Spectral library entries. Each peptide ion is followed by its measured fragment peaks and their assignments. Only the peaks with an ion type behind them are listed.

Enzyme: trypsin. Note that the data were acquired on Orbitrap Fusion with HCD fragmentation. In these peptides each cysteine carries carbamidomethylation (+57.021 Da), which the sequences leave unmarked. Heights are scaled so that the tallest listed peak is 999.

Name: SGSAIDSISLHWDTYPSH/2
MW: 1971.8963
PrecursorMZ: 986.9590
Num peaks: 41
156.0758 666 y1
201.1221 67 internal SI
214.0809 152 b3-H2O
217.0806 47 internal DT
225.0969 52 y2-H2O
229.1169 57 internal ID
232.0913 165 b3
243.1073 184 y2
275.1333 45 a4
285.1177 360 b4-H2O
300.1535 51 internal AID
303.1281 334 b4
322.1493 110 y3-H2O
338.1801 47 internal SLH
340.1595 999 y3
388.2169 126 a5
398.2011 49 b5-H2O
416.2116 117 b5
503.2224 95 y4
513.2282 37 b6-H2O
531.2382 64 b6
600.2590 79 b7-H2O
604.2695 85 y5
618.2690 53 b7
713.3414 41 b8-H2O
719.2961 98 y6
800.3735 38 b9-H2O
887.3647 44 y7-H2O
905.3737 143 y7
1040.5289 39 a11
1042.4304 167 y8
1068.5227 98 b11
1155.5120 39 y9
1242.5453 159 y10
1355.6367 45 y11
1369.6274 68 b13
1442.6609 65 y12
1470.6827 54 b14
1557.6849 107 y13
1615.7305 71 b15-H2O
1633.7372 78 b15
Est. probability: 99%